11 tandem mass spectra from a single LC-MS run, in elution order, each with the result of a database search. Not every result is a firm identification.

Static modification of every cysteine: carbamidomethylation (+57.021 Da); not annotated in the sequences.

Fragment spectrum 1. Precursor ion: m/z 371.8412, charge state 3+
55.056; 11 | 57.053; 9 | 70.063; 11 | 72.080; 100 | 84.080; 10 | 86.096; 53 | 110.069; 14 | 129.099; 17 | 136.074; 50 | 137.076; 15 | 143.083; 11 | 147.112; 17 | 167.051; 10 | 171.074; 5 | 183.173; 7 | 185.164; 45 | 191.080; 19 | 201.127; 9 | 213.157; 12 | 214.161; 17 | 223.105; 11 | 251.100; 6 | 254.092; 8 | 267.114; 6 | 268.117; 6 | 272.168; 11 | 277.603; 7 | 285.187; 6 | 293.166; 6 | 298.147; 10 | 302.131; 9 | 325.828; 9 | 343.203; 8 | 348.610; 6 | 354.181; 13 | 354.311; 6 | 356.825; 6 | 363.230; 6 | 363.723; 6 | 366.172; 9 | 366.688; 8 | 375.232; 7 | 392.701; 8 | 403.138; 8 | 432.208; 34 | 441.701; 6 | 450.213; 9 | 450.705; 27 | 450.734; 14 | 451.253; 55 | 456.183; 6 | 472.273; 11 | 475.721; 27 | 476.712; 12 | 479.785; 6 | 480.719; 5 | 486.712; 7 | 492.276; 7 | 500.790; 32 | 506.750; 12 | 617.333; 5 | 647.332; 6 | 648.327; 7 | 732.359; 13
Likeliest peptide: YSMYGHVEK (30%)
Annotation: 147.112 y1; 732.359 y6; 366.688 y6²⁺; 432.208 y7²⁺; 475.721 y8²⁺; 251.100 b2; 223.105 a2; 366.172 internal-HVE; 72.080 immonium V; 84.080 immonium K-NH3; 110.069 immonium H; 136.074 immonium Y; 137.076 immonium Y iso1

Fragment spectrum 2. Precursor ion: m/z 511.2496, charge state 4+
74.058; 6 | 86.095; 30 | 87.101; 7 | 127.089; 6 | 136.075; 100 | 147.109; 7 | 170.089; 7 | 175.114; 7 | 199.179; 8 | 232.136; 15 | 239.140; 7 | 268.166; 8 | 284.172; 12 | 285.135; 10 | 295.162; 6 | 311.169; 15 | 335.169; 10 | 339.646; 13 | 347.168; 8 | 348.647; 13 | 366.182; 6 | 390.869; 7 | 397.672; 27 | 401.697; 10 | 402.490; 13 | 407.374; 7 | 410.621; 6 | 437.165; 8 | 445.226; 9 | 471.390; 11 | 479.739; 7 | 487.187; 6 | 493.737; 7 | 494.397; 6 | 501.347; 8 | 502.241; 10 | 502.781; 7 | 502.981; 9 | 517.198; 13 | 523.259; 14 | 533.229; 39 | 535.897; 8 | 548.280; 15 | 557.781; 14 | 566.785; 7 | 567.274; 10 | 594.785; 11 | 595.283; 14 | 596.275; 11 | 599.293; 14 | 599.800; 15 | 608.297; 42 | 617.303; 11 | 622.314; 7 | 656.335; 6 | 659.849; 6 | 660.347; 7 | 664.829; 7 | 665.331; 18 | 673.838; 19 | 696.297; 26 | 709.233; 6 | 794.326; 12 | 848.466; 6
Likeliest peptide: GVAHQHTGGLSSTLYGEDGR (65%); or GVAHQHTGGISSTLYGEDGR (25%)
These differ only by I and L, which have the same mass.
Annotation (top candidate): 347.168 y3; 533.229 y5; 696.297 y6; 348.647 y6²⁺; 599.293 y11²⁺; 366.182 b7²⁺; 479.739 b10²⁺; 523.259 b11²⁺; 566.785 b12²⁺; 617.303 b13²⁺; 673.838 b14²⁺; 339.646 y6-H2O²⁺; 557.781 b12-H2O²⁺; 608.297 b13-H2O²⁺; 664.829 b14-H2O²⁺; 665.331 b14-NH3²⁺; 86.095 immonium L/I; 136.075 immonium Y; 599.800 y11²⁺ iso1

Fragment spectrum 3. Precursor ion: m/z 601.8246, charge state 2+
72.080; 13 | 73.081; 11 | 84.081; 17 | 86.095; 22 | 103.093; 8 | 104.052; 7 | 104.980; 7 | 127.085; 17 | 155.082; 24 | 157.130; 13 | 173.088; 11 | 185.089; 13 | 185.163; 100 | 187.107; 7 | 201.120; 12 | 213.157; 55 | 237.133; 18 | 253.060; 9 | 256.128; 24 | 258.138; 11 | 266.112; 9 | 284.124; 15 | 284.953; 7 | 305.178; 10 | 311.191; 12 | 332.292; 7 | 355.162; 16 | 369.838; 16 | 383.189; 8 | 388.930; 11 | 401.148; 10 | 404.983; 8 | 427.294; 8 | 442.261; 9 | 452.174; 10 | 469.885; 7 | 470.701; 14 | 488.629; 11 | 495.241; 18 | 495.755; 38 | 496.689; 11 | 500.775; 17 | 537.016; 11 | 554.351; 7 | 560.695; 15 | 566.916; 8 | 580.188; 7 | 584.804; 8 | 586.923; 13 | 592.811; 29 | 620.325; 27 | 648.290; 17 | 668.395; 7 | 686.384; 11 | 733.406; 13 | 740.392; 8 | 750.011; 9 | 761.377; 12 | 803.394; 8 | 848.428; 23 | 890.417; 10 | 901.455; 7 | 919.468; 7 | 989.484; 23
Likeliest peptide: IVVELNGDNTK picked at isotope +1 (98%)
Annotation: 648.290 y6; 761.377 y7; 890.417 y8; 989.484 y9; 495.241 y9²⁺; 213.157 b2; 554.351 b5; 668.395 b6; 185.163 a2; 592.811 parent-NH3²⁺; 72.080 immonium V; 84.081 immonium K-NH3; 86.095 immonium L/I

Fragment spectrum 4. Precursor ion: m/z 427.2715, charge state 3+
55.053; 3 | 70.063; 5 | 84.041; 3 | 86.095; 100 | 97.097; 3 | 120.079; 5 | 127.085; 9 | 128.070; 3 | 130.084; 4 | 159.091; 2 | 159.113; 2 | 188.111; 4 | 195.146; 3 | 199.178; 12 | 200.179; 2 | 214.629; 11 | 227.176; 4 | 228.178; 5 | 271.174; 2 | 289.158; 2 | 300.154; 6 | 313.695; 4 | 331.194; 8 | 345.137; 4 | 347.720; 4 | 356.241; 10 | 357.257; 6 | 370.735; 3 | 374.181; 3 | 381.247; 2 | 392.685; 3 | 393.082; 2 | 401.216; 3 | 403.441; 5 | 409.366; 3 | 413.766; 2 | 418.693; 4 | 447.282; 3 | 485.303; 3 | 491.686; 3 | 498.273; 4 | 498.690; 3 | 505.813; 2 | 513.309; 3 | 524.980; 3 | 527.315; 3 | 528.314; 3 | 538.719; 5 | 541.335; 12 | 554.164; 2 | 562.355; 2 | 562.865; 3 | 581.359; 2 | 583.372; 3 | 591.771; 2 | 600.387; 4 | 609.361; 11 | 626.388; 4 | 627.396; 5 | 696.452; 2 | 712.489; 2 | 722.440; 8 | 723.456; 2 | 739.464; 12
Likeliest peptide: ILVEK[+43.0058]ILPPSK (70%); or [+43.0058]-ILVEKILPPSK (10%)
The doubt is over which residue is modified.
Annotation (top candidate): 331.194 y3; 214.629 y4²⁺; 541.335 y5; 271.174 y5²⁺; 527.315 y9²⁺; 227.176 b2; 626.388 b5; 313.695 b5²⁺; 739.464 b6; 130.084 y1-NH3; 609.361 b5-NH3; 722.440 b6-NH3; 199.178 a2; 70.063 immonium P; 86.095 immonium L/I; 200.179 a2 iso1

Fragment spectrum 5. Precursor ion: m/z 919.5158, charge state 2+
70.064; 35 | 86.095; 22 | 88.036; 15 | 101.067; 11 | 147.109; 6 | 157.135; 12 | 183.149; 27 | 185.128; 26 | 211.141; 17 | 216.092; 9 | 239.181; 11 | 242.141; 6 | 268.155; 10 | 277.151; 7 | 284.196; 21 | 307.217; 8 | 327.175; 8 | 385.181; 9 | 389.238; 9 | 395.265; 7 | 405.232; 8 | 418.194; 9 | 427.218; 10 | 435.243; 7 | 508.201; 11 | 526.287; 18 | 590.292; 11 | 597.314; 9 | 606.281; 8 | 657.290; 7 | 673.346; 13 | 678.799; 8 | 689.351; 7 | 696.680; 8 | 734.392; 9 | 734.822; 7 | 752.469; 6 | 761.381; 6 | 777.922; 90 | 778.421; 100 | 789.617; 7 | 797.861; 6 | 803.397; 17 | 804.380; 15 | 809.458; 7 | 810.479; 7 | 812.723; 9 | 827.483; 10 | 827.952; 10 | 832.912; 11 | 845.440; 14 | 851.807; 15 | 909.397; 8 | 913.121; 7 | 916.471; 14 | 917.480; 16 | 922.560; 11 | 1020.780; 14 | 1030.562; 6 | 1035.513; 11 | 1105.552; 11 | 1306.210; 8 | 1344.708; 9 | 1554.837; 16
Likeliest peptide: ALVPLSEVLINNGELEK (90%)
Annotation: 389.238 y3; 689.351 y6; 803.397 y7; 916.471 y8; 1344.708 y12; 1554.837 y14; 777.922 y14²⁺; 185.128 b2; 284.196 b3; 922.560 b9; 157.135 a2; 427.218 internal-PLSE; 526.287 internal-PLSEV; 70.064 immonium P; 86.095 immonium L/I; 778.421 y14²⁺ iso1; 917.480 y8 iso1

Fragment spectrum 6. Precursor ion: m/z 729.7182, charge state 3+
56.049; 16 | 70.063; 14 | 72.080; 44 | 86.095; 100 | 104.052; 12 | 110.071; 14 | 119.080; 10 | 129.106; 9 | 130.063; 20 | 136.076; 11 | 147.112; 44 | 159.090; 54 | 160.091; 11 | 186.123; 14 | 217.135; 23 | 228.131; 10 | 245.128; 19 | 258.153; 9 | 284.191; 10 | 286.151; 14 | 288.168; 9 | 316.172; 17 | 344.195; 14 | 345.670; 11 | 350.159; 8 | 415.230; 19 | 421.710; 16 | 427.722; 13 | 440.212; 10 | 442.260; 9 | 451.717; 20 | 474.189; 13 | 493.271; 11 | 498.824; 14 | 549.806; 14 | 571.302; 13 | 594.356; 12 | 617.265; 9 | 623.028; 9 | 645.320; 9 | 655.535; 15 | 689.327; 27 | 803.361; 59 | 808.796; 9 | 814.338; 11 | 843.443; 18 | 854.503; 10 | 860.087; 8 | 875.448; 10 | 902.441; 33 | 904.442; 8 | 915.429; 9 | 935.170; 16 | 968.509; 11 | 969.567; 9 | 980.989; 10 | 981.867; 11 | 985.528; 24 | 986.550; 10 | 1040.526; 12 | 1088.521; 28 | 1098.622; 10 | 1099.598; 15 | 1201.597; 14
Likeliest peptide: MLAVLETNILWVNPN[+0.9840]CGLK picked at isotope +1 (25%)
Annotation: 147.112 y1; 689.327 y6; 803.361 y7; 902.441 y8; 451.717 y8²⁺; 1088.521 y9; 1201.597 y10; 245.128 b2; 316.172 b3; 415.230 b4; 985.528 b9; 1098.622 b10; 968.509 b9-NH3; 217.135 a2; 228.131 internal-NI; 70.063 immonium P; 72.080 immonium V; 86.095 immonium L/I; 104.052 immonium M; 159.090 immonium W

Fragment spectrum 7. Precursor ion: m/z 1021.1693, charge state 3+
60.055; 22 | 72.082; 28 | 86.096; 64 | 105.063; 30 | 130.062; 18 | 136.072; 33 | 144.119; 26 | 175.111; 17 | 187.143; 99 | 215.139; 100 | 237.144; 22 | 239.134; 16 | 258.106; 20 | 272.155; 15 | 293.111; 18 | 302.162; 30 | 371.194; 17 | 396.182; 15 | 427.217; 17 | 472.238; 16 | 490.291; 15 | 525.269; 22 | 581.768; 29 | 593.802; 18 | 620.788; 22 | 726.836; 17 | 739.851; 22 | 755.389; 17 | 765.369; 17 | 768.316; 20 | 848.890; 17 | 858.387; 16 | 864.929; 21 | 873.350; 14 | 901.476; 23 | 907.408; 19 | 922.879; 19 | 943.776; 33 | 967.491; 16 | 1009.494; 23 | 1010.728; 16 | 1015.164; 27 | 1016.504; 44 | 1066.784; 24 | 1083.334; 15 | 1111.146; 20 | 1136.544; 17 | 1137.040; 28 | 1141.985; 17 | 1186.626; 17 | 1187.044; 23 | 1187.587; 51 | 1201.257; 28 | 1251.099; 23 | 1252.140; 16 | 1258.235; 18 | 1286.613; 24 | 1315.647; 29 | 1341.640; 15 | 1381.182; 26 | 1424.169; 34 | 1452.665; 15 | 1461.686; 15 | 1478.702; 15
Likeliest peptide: TLSSTAQTTIEIDSLYEGIDFYTTITR, carrying a sodium ion in place of a proton (+21.982 Da) at an undetermined site (40%)
Annotation: 490.291 y4; 901.476 y7; 1016.504 y8; 1186.626 y10; 593.802 y10²⁺; 1315.647 y11; 1478.702 y12; 739.851 y12²⁺; 1136.544 y19²⁺; 1187.044 y20²⁺; 1251.099 y21²⁺; 1286.613 y22²⁺; 1424.169 y25²⁺; 215.139 b2; 1461.686 y12-NH3; 371.194 b4-H2O; 472.238 b5-H2O; 1452.665 b14-H2O; 187.143 a2; 1015.164 parent-H2O³⁺; 293.111 internal-YE; 86.096 immonium L/I; 136.072 immonium Y; 1137.040 y19²⁺ iso1

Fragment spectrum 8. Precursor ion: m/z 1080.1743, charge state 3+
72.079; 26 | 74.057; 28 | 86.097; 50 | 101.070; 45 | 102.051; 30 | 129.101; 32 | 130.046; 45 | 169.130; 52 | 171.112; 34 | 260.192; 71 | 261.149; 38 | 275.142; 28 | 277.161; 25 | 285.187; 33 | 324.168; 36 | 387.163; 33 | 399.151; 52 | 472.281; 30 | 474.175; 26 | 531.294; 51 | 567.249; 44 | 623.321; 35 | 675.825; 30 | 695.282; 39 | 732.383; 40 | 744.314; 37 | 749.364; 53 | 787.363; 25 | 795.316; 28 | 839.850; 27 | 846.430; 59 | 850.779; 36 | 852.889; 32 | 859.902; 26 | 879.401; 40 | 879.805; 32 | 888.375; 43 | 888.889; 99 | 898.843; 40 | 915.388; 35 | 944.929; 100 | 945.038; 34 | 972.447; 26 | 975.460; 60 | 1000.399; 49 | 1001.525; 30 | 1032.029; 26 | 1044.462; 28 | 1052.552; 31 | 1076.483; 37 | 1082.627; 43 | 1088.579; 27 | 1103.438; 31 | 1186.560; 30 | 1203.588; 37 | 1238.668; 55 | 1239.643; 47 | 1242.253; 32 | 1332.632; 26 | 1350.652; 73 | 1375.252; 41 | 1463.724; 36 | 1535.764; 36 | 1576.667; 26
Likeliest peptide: unassigned

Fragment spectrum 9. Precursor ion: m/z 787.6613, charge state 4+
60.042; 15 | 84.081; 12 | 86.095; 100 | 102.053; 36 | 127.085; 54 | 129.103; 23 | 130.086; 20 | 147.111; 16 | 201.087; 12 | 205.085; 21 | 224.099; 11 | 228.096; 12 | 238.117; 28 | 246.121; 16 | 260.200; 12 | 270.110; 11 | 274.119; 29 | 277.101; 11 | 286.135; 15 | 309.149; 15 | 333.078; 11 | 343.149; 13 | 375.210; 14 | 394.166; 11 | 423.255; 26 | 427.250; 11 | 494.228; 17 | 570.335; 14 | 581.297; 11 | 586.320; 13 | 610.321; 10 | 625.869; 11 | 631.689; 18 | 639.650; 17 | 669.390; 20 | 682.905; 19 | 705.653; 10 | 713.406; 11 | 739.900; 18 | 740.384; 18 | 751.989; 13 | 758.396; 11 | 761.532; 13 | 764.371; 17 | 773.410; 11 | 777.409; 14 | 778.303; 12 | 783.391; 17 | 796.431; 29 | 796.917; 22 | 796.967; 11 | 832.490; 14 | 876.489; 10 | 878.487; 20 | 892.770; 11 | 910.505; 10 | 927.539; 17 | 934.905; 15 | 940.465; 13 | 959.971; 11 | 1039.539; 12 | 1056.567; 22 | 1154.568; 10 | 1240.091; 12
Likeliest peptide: ICDGILNLLESHLIPSASSAESK[+43.0058]VFYLK (40%)
Annotation: 147.111 y1; 260.200 y2; 423.255 y3; 570.335 y4; 669.390 y5; 927.539 y7; 1056.567 y8; 274.119 b2; 739.900 b13²⁺; 796.431 b14²⁺; 1154.568 b22²⁺; 129.103 y1-H2O; 130.086 y1-NH3; 910.505 y7-NH3; 1039.539 y8-NH3; 246.121 a2; 783.391 parent-NH3⁴⁺; 84.081 immonium K-NH3; 86.095 immonium L/I; 102.053 immonium E

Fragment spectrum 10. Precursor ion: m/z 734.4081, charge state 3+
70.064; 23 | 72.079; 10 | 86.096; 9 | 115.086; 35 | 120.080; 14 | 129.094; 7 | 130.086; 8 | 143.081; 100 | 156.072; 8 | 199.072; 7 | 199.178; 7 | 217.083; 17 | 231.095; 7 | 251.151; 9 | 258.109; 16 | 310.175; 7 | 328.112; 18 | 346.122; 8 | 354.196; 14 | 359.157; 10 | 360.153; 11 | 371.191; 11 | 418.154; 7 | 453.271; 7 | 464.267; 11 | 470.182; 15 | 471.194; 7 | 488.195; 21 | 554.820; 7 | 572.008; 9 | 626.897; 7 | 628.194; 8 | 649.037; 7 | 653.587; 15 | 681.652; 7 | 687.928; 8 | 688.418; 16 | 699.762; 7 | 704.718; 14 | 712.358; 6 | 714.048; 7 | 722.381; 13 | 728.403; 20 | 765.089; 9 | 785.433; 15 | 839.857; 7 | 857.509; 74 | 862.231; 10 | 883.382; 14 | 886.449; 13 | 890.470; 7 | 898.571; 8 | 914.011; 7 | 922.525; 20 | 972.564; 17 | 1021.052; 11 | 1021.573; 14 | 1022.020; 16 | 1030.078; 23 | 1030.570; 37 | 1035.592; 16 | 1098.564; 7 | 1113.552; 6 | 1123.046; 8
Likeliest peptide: AADTEPLEILLHLPLLAEDK (85%)
Annotation: 785.433 y7; 1035.592 y9; 687.928 y12²⁺; 857.509 y15²⁺; 972.564 y17²⁺; 1030.078 y18²⁺; 143.081 b2; 258.109 b3; 359.157 b4; 488.195 b5; 130.086 y1-NH3; 1021.052 y18-H2O²⁺; 1021.573 y18-NH3²⁺; 470.182 b5-H2O; 115.086 a2; 728.403 parent-H2O³⁺; 199.072 internal-DT-H2O; 217.083 internal-DT; 251.151 internal-LH; 453.271 internal-PLEI; 70.064 immonium P; 86.096 immonium L/I

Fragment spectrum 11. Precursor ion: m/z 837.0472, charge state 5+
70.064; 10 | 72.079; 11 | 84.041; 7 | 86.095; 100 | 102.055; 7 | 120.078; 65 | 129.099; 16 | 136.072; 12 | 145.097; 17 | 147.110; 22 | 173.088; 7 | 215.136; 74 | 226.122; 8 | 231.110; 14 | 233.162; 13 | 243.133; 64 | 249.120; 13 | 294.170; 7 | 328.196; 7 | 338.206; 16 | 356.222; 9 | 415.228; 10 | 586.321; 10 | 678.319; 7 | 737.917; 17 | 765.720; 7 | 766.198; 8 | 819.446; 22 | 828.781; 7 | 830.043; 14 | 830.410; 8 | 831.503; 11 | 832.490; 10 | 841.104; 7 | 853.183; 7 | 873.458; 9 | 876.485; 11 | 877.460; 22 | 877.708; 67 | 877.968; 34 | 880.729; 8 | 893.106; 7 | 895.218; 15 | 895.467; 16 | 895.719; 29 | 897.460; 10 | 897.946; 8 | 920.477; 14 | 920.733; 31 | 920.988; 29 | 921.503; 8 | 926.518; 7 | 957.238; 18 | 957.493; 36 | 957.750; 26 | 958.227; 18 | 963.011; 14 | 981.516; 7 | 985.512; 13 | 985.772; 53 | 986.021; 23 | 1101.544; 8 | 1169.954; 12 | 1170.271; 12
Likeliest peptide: ELLFTAPGALQYLSGVILFEETLYQSTAAGKPFVEVLK, carrying a potassium ion in place of a proton (+37.956 Da) at an undetermined site (40%)
Annotation: 147.110 y1; 831.503 y7; 737.917 y14²⁺; 819.446 y15²⁺; 926.518 y17²⁺; 765.720 y20³⁺; 841.104 y22³⁺; 243.133 b2; 356.222 b3; 338.206 b3-H2O; 586.321 b5-H2O; 102.055 a1; 215.136 a2; 328.196 internal-AAGK; 70.064 immonium P; 72.079 immonium V; 86.095 immonium L/I; 120.078 immonium F

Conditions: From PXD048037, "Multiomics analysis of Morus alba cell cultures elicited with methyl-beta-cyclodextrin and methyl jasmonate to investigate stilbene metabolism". The sample derives from Morus alba. The digesting enzyme was trypsin. Instrument: 6550 iFunnel Q-TOF LC/MS, CID.